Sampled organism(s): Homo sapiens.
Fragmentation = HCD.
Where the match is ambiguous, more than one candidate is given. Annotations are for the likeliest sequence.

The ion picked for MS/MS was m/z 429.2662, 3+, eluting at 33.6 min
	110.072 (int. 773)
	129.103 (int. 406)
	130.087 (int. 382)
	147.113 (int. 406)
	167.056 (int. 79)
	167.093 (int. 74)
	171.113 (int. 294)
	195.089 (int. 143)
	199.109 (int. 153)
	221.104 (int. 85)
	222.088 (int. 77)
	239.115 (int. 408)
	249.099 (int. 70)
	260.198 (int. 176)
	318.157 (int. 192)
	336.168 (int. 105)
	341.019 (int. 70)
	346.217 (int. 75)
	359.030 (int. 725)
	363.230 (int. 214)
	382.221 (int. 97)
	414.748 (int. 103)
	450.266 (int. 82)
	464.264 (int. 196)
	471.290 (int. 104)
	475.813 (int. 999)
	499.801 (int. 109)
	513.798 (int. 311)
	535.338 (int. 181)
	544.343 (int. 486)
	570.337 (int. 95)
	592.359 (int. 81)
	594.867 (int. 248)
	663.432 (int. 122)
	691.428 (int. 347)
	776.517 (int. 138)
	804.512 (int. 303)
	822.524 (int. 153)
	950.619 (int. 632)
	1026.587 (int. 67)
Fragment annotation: 147.113 is y1 +K | 260.198 is y2 +L | 950.619 is y8 | 475.813 is y8²⁺ | 544.343 is y9²⁺ +H | 363.230 is y9³⁺ | 594.867 is y10²⁺ +T | 199.109 is b2 +PT | 336.168 is b3 +H | 464.264 is b8²⁺ | 1026.587 is b9 +V | 513.798 is b9²⁺ | 570.337 is b10²⁺ +L | 129.103 is y1-H2O | 130.087 is y1-NH3 | 318.157 is b3-H2O | 171.113 is a2 | 221.104 is TH-H2O internal | 239.115 is TH internal | 382.221 is PQR internal | 592.359 is PQRPL internal | 691.428 is PQRPLV internal | 110.072 is imm. H
Sequence: PTHPQRPLVLK
Est. probability: 0.99
Alternative assignments: nothing close
Modifications: none | Molecular formula: C59H100N18O14 | Precursor error: +7.9 ppm | Intensity explained: 73% | Bonds covered: 6 of 10 | Order not shown by the fragments: P4-L8